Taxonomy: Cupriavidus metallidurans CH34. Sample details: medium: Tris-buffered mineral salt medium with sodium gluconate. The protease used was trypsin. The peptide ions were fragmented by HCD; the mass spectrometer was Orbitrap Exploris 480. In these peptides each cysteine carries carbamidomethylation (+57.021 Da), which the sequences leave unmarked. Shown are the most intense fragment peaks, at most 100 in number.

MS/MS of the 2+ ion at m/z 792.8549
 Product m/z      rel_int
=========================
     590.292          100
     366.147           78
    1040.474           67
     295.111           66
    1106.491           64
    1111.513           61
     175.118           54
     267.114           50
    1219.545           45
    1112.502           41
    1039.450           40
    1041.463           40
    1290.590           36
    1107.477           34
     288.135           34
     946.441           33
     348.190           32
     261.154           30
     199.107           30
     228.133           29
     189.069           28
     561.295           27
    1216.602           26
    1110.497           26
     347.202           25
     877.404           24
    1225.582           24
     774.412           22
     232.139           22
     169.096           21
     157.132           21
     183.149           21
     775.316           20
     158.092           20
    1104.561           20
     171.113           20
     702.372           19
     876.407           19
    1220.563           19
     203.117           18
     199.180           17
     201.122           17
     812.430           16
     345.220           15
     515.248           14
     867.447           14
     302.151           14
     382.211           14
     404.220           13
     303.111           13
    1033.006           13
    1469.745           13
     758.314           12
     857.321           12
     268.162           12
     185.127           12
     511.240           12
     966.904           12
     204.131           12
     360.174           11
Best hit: M(+15.99)FALCEDEEVIGR - almost certain, 99%
Modifications: oxidation on M1; Molecular formula: C66H105N17O24S2; Precursor error: -0.5 ppm; Matched intensity: 30%; Bond coverage: 8 of 12; Neutral mass: 1583.695 Da
Peak annotations: {"366.147": "b3", "295.111": "b2", "1106.491": "y9", "175.118": "y1", "267.114": "a2", "1219.545": "y10", "1290.590": "y11", "946.441": "y8", "232.139": "y2", "158.092": "y1-17", "702.372": "y6", "345.220": "y3"}